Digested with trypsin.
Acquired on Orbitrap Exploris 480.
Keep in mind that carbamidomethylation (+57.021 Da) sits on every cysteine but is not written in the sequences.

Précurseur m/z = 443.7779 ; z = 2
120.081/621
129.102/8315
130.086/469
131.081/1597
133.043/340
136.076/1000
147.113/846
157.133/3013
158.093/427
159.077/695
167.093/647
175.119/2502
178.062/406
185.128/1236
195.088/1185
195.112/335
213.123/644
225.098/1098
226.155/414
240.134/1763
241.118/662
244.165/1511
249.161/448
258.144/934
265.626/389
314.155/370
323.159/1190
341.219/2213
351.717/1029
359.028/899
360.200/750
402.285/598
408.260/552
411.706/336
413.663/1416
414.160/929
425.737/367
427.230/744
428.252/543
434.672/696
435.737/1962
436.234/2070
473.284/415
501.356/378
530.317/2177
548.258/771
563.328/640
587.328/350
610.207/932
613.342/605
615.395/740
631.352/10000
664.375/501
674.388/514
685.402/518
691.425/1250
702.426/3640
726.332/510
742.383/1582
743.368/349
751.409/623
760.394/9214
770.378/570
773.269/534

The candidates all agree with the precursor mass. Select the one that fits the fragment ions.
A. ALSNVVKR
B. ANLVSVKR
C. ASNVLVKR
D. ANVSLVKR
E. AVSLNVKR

A, ALSNVVKR. The matched b and y ions number 8 for A, 3 for B, 4 for C, 3 for D and 4 for E.

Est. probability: 99%
Peak annotations: y1 175.12 | y3 402.29 | y4 501.36 | y5 615.40 | y6 702.43 | y6++ 351.72 | y7++ 408.26 | b2 185.13 | y1-NH3 158.09 | y6-NH3 685.40 | a2 157.13 | a3 244.17